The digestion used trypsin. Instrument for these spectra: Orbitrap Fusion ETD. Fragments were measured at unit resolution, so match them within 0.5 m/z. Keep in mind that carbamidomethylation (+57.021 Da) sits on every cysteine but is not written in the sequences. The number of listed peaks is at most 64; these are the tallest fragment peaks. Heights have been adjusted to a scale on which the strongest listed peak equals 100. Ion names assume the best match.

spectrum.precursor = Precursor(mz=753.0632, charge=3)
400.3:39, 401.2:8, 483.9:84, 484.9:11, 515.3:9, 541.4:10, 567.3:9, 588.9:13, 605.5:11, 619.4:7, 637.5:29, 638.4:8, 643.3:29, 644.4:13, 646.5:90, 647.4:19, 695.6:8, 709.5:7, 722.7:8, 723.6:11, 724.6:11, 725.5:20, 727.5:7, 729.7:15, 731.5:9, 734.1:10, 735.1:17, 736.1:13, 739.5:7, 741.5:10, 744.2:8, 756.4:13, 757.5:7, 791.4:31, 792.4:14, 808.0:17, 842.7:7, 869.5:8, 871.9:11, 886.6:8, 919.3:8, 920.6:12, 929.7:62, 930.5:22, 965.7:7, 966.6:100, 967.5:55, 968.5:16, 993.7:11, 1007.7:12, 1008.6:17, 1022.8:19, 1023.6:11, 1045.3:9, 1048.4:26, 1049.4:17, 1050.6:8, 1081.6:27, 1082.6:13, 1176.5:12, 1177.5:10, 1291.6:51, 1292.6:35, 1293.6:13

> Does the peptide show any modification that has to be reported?
Nope.

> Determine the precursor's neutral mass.
2256.168 Da. Working: subtract the proton mass 1.00728 from the m/z, then multiply by 3.

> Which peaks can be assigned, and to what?
y3 +KPR	400.3
y4 +D	515.3
y5 +Q	643.3
y6 +L	756.4
y7 +L	869.5
y8 +P	966.6
y9 +D	1081.6
y9++	541.4
y10++ +K	605.5
y12++ +QE	734.1
y17++	1045.3
y18+++ +P	729.7
b5	619.4
b8 +GDQ	919.3
b9 +E	1048.4
b10 +K	1176.5
b10++	588.9
b11 +D	1291.6
b11++	646.5
b14++ +PLL	808.0
b15++ +Q	871.9
b16++ +D	929.7
b17++ +K	993.7
y6-NH3	739.5
b11-H2O++	637.5
b16-H2O++	920.6
b7 or y13++	791.4
y3 isotope	401.2
y5 isotope	644.4
y6 isotope	757.5
y8 isotope	967.5
b9 isotope	1049.4
y9 isotope	1082.6
b10 isotope	1177.5
b11 isotope	1292.6

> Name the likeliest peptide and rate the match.
APFFRGDQEKDPLLQDKPR
ID confidence: confident

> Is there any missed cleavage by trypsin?
2, namely after R5 and K10.

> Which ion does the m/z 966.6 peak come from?
What appears at m/z 966.6 is y8, namely the last 8 residues (PLLQDKPR), charge 1+.

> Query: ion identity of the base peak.
The m/z 966.6 peak is y8, meaning the last 8 residues (PLLQDKPR), charge 1+.